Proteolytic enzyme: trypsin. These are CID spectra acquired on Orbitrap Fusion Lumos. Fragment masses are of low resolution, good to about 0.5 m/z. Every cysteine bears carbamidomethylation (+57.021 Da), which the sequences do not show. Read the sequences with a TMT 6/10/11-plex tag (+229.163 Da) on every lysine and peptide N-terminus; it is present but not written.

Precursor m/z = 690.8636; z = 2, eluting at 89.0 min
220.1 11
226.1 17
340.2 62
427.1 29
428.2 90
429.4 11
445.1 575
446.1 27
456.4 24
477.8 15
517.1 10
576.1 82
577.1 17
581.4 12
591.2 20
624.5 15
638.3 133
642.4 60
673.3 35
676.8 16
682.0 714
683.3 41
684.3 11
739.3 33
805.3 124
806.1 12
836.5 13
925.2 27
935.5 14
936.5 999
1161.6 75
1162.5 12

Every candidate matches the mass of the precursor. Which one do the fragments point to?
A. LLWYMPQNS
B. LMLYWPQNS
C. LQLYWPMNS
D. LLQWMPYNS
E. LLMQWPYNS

Select A (LLWYMPQNS). Compare the matched b and y ions: 10 for A, 4 for B, 2 for C, 4 for D and 4 for E.

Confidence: confident
Fragment matches:
  936.5 b5
  682.0 prec-H2O++
  445.1 y4
  805.3 b4
  428.2 a2 or y4-NH3
  576.1 y5
  1161.6 b7
  642.4 b3
  739.3 y6
  427.1 y4-H2O
  446.1 y4 13C
  456.4 b2
  577.1 y5 13C
  806.1 b4 13C
  1162.5 b7 13C
  220.1 y2